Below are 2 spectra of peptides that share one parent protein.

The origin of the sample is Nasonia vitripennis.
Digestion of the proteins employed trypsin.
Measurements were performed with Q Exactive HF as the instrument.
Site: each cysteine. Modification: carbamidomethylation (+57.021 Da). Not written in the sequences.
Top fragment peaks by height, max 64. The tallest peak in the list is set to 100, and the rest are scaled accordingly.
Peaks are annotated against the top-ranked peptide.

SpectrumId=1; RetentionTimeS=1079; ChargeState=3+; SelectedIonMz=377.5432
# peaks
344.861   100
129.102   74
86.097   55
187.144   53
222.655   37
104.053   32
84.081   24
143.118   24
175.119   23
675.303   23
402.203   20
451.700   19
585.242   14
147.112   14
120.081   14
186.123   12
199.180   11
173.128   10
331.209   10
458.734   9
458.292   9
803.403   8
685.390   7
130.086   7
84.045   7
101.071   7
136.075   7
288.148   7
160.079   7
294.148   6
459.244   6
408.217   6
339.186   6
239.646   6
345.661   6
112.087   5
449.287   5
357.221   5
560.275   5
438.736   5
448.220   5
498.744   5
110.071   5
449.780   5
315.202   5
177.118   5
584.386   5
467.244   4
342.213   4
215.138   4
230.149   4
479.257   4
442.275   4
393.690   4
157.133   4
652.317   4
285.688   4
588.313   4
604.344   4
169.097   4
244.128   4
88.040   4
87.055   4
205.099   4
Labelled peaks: 175.119 y1 +R, 331.209 y3 +GV, 560.275 y5 +ND, 675.303 y6 +D, 803.403 y7 +K, 402.203 y7++, 215.138 b2 +TI, 685.390 b6, 393.690 y7-NH3++, 187.144 a2, 84.081 K-NH3 immonium, 86.097 L/I immonium, 87.055 N immonium, 88.040 D immonium, 112.087 R-NH3 immonium
Likeliest peptide: TIIKDNDGVR, probability 0.99

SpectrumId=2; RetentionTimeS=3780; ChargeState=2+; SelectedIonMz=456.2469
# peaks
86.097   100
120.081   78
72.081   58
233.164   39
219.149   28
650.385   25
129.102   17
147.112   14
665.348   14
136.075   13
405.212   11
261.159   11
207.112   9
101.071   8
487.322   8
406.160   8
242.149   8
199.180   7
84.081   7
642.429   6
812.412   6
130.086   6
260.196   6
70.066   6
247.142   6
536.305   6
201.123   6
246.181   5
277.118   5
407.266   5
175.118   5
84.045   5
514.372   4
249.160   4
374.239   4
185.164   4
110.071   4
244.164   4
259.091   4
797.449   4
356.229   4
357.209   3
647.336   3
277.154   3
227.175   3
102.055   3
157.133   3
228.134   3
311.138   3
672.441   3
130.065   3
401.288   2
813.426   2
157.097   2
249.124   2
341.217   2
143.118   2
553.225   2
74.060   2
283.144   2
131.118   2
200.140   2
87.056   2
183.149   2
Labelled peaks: 147.112 y1 +K, 260.196 y2 +L, 407.266 y3 +F, 536.305 y4 +E, 665.348 y5 +E, 812.412 y6 +F, 247.142 b2 +VF, 129.102 y1-H2O, 130.086 y1-NH3, 647.336 y5-H2O, 219.149 a2, 249.124 internal FE-CO, 259.091 internal EE, 277.118 internal FE, 406.160 internal FEE, 553.225 internal FEEF, 72.081 V immonium, 84.045 E-H2O immonium, 84.081 K-NH3 immonium, 86.097 L/I immonium, 102.055 E immonium, 120.081 F immonium
Likeliest peptide: VFEEFLK, probability 0.99
Likely also present: LFYLQVK (2+, m/z 455.77): 246.181 y2, 261.159 b2, 374.239 y3, 487.322 y4, 650.385 y5, 797.449 y6

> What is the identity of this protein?
Methyltransferase domain-containing protein (A0A7M7QCV2).